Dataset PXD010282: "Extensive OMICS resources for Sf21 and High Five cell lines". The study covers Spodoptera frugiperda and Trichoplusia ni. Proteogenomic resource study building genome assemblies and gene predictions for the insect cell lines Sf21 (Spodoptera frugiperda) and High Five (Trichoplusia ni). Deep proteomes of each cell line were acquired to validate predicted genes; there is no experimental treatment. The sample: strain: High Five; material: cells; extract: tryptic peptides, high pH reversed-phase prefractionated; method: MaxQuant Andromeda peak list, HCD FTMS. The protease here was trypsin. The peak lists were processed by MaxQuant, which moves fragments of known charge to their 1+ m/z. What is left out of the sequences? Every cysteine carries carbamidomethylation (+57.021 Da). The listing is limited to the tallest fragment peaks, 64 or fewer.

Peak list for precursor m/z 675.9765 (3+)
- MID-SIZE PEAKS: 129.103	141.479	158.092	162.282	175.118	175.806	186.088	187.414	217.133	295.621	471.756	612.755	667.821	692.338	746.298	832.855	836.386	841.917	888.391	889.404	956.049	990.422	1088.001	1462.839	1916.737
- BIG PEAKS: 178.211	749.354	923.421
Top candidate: SGSGEEQAPFLSSGGSSQASR
Reliability: fairly confident
Alternatives: none close
PTMs: none; Precursor error: +2.0 ppm; Intensity explained: 54%; Bond coverage: 7 of 20; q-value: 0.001; Protein: Protein tweety homolog (LOC113494750, A0A7E5VL22); Protein's organism: Trichoplusia ni; Measured neutral mass: 2024.908 Da
Marked peaks:
y1: 175.118
y7: 692.338
y8: 749.354
y9: 836.386
y10: 923.421
b8: 746.298
b10: 990.422
y1-17: 158.092
y14-17(2+): 667.821
y18-17(2+): 889.404